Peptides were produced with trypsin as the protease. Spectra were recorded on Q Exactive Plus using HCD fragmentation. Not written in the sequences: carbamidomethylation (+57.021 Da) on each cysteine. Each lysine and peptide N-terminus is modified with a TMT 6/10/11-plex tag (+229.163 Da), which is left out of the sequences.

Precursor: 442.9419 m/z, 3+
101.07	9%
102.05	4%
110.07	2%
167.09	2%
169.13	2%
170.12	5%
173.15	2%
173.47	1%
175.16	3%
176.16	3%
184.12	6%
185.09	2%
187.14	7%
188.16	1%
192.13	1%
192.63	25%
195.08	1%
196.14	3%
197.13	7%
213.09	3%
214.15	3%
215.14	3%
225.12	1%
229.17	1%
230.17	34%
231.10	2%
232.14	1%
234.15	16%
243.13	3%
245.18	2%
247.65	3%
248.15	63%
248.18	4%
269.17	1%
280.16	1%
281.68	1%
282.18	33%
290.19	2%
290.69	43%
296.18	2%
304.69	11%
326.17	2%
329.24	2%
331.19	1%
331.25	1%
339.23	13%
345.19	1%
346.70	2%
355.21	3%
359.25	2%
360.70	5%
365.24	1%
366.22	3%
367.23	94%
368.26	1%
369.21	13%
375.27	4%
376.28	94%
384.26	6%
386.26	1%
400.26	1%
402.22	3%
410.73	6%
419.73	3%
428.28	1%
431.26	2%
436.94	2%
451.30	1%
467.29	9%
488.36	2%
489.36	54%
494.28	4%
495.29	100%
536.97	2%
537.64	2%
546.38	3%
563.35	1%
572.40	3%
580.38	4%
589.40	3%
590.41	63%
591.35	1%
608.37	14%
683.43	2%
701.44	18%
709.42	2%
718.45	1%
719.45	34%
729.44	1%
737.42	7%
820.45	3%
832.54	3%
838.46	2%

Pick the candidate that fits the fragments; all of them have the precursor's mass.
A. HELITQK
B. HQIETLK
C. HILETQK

Candidate B. The b and y ion matches total 3 for A, 16 for B and 3 for C.

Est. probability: 0.99
Peak assignments: 376.28 = y1, 489.36 = y2, 245.18 = y2²⁺, 590.41 = y3, 719.45 = y4, 832.54 = y5, 367.23 = b1, 184.12 = b1²⁺, 495.29 = b2, 248.15 = b2²⁺, 608.37 = b3, 304.69 = b3²⁺, 737.42 = b4, 369.21 = b4²⁺, 838.46 = b5, 419.73 = b5²⁺, 359.25 = y1-NH3, 572.40 = y3-H2O, 701.44 = y4-H2O, 591.35 = b3-NH3, 296.18 = b3-NH3²⁺, 360.70 = b4-NH3²⁺, 820.45 = b5-H2O, 410.73 = b5-H2O²⁺, 339.23 = a1, 467.29 = a2, 580.38 = a3, 709.42 = a4, 436.94 = prec-H2O³⁺, 187.14 = int(TL-CO), 197.13 = int(TL-H2O), 213.09 = int(ET-H2O), 215.14 = int(TL), 225.12 = int(IE-H2O), 231.10 = int(ET), 243.13 = int(IE), 101.07 = immonium Q, 102.05 = immonium E, 110.07 = immonium H, 230.17 = tag ion